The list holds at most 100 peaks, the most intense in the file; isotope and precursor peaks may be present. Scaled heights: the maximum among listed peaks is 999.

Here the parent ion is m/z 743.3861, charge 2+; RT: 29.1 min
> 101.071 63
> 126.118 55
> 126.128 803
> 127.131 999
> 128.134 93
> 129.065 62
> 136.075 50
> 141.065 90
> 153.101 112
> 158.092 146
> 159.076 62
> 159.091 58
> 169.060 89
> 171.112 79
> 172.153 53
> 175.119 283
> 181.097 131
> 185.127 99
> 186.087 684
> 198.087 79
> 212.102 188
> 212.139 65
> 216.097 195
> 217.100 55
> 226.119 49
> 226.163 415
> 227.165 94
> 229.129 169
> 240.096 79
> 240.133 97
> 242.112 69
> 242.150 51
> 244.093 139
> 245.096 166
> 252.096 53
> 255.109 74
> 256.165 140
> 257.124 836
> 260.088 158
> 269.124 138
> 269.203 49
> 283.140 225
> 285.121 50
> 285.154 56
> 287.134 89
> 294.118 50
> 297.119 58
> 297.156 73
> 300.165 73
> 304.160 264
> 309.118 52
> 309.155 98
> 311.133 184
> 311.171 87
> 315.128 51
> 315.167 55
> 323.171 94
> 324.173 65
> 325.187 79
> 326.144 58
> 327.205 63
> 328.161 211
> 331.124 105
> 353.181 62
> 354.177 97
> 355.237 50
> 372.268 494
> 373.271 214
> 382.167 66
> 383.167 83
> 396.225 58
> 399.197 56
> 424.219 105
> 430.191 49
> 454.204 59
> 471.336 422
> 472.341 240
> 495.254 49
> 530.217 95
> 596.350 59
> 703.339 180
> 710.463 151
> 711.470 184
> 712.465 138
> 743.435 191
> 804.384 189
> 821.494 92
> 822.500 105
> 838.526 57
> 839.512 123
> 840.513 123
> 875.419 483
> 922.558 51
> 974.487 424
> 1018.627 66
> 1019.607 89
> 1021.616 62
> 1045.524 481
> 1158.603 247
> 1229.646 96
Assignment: ANAALAVATGVNEER
Estimated probability: 99%
Modifications: none; Molecular formula: C61H104N20O23; Monoisotopic mass: 1484.7583 Da; Precursor error: -0.5 ppm; Intensity explained: 37%; Protein match: Ribonuclease J (rnj, A0AA45R7L0); Protein positions: 404-418; Neutral mass: 1484.758 Da
Fragment ions:
ion	m/z
a2	158.092
b2-NH3	169.060
y1	175.119
b2	186.087
a3	229.129
b3-NH3	240.096
AVA internal	242.150
AAL internal	256.165
b3	257.124
y2-NH3	287.134
a4	300.165
y2	304.160
b4-NH3	311.133
AALA internal	327.205
b4	328.161
b5-NH3	424.219
b6-NH3	495.254
y4-NH3	530.217
y6	703.339
y7	804.384
y8	875.419
y9	974.487
y10	1045.524
y11	1158.603
y12	1229.646

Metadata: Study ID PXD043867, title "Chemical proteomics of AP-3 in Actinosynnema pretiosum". Derived from Actinosynnema pretiosum. Conditions of this sample: strain: ATCC 31280; material: mycelium cell lysate; genotype: wild type; extract: photoaffinity probe pull-down, streptavidin enrichment; tmt mix: dead-YNE control probe (126) and QG-YNE AP-3 probe (127). The protease here was trypsin. Which instrument and fragmentation? Orbitrap Fusion Lumos and HCD.